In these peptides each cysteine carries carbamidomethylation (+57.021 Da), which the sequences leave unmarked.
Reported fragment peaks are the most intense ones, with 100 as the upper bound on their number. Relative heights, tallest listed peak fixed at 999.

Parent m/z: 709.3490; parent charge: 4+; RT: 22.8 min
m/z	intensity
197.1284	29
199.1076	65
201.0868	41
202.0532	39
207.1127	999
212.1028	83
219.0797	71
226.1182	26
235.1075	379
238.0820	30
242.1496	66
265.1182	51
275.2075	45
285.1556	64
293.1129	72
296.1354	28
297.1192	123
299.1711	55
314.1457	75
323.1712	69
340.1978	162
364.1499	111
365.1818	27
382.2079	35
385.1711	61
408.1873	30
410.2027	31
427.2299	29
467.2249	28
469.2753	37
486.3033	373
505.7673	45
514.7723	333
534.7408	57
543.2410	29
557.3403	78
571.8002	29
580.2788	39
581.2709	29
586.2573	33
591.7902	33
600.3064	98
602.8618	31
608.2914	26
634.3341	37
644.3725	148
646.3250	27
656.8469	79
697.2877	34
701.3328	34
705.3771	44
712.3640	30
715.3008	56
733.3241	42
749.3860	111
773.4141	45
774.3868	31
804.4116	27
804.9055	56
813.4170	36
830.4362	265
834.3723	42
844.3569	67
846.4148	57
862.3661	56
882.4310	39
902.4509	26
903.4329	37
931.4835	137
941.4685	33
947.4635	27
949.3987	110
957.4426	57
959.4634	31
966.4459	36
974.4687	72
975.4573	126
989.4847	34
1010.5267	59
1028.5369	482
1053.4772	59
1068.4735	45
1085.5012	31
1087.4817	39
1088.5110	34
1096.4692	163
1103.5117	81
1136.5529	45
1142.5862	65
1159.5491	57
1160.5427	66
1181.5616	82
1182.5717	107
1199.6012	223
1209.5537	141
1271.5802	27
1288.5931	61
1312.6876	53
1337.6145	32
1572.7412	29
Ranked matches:
1. AYEAENRDFLQGQIGNPTGESAPNKK, probability 99%
PTMs: none
Error: +1.3 ppm
Bond coverage: 18 of 25
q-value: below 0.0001
Protein match: Fructose-bisphosphate aldolase (fbaA, B6EMW3)
Protein positions: 301-326
Precursor neutral mass: 2833.367 Da
Order not shown by the fragments: A1-Y2, A4-R7, G12-Q13, P23-N24
Labelled peaks: 275.2075: y2, 486.3033: y4, 557.3403: y5, 644.3725: y6, 773.4141: y7, 830.4362: y8, 931.4835: y9, 1028.5369: y10, 514.7723: y10 2+, 1142.5862: y11, 1199.6012: y12, 600.3064: y12 2+, 1312.6876: y13, 656.8469: y13 2+, 749.3860: y15 2+, 813.4170: y16 2+, 235.1075: b2, 364.1499: b3, 834.3723: b7, 949.3987: b8, 1096.4692: b9, 1209.5537: b10, 1337.6145: b11, 469.2753: y4-NH3, 1010.5267: y10-H2O, 505.7673: y10-H2O 2+, 1182.5717: y12-NH3, 591.7902: y12-NH3 2+, 712.3640: y14-NH3 2+, 804.4116: y16-H2O 2+, 804.9055: y16-NH3 2+, 1271.5802: b24-H2O 2+, 207.1127: a2, 1068.4735: a9, 1181.5616: a10, 199.1076: PT internal, 201.0868: EA internal, 212.1028: NP internal, 242.1496: LQ internal, 265.1182: YE-CO internal, 285.1556: IGN internal, 293.1129: YE internal, 299.1711: LQG internal, 314.1457: QGQ internal, 340.1978: PNK internal, 382.2079: IGNP internal, 385.1711: PTGE internal, 427.2299: LQGQ internal, 543.2410: PTGESA internal

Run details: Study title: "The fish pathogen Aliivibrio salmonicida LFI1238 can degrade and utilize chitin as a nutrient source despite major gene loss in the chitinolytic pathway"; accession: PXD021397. The sample material stems from Aliivibrio salmonicida LFI1238. Conditions of this sample: strain: LFI1238; medium: minimal medium with 1% beta-chitin as sole carbon source; time: mid-exponential phase. Protease used: trypsin. Fragmentation: HCD; instrument: Q Exactive.